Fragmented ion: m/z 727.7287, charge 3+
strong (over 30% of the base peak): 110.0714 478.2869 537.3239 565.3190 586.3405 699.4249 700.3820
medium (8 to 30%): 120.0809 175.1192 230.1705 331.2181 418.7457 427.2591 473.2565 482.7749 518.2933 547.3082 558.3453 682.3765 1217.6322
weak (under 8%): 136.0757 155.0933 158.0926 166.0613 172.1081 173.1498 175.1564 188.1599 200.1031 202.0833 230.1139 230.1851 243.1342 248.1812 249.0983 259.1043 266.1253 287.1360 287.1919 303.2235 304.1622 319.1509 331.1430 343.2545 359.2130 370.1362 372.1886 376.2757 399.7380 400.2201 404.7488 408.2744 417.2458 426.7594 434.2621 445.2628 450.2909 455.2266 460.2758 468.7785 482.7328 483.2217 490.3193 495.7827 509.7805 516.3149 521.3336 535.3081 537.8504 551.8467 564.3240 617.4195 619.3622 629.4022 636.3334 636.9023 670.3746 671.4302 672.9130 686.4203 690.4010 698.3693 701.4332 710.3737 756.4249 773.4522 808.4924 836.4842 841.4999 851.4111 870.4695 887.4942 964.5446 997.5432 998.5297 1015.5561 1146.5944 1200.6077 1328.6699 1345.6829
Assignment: [+229.1629]-ENLLHQAMQNSGIVLER
Chance of being right: 99%
Alternative assignments: -
Mods: a TMT 6/10/11-plex tag on the N-terminus | Chemical formula: C90[13C]4H158N27[15N]O29S | Calculated mass: 2180.1575 Da | Intensity explained: 48% | Cleavages seen: 16 of 16 | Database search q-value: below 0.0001 | Source protein: Transcription factor E4F1 (E4F1, Q66K89) | Protein positions: 368-384 | Protein's organism: Homo sapiens | Residues whose order the peaks leave open: none
Annotated peaks:
y1	175.1192
y2	304.1622
y3	417.2458
y4	516.3149
y5	629.4022
y6	686.4203
y7	773.4522
y8	887.4942
y9	1015.5561
y10	1146.5944
y11	1217.6322
y12	1345.6829
b1	359.2130
b2	473.2565
b3	586.3405
b4	699.4249
b5	836.4842
b5++	418.7457
b6	964.5446
b6++	482.7749
b7++	518.2933
y1-NH3	158.0926
y2-NH3	287.1360
y3-NH3	400.2201
y7-NH3	756.4249
y8-NH3	870.4695
y9-H2O	997.5432
y9-NH3	998.5297
y11-NH3	1200.6077
y12-NH3	1328.6699
b7-NH3++	509.7805
a1	331.2181
a2	445.2628
a3	558.3453
a4	671.4302
a5	808.4924
internal QA-CO	172.1081
internal QA	200.1031
internal NS	202.0833
internal LE	243.1342
internal NSG	259.1043
internal HQ	266.1253
internal QAM	331.1430
internal NSGI	372.1886
immonium H	110.0714
whole tag	230.1705

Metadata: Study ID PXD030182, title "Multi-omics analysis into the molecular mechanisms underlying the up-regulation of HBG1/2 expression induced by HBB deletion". The sample was sourced from Homo sapiens. The sample: strain: HUDEP2; material: cells; mixed conditions: wild type and HBB knockout. The digestion used trypsin. MS/MS on LTQ Orbitrap, fragmentation by HCD.